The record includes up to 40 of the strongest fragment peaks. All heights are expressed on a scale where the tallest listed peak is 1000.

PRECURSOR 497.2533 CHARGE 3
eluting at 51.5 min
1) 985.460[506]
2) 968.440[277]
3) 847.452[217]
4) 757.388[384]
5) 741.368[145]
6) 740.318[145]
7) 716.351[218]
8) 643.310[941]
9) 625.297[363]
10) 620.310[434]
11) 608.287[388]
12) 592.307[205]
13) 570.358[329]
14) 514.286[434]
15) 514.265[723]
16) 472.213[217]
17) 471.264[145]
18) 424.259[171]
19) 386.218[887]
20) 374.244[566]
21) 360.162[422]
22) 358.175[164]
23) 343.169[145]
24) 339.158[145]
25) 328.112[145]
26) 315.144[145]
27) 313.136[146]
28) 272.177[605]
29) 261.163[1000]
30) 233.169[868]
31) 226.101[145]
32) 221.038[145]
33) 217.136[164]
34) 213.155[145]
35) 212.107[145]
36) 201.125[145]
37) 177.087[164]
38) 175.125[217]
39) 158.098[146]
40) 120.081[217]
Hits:
* IFLMDLNEQNPR: 0.99
Formula: C65H104N18O20S
Theoretical neutral mass: 1488.7395 Da
Explained intensity: 55%
Backbone bonds with an ion: 7 of 11
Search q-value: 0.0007
Observed mass: 1488.738 Da
Interpreted peaks: 120.08 = imm(F), 233.17 = a2, 261.16 = b2, 374.24 = b3, 386.22 = y3, 514.27 = y4, 620.31 = b5, 625.30 = y5-18, 643.31 = y5, 740.32 = y6-17, 847.45 = b7, 968.44 = y8-17, 985.46 = y8

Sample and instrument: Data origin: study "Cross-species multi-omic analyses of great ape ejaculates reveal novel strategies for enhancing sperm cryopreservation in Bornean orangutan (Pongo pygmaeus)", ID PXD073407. Organisms in this study: Pan troglodytes and Pongo pygmaeus. Sample conditions: material: seminal plasma. The enzyme used for digestion was trypsin. Note that the instrument was Orbitrap Fusion.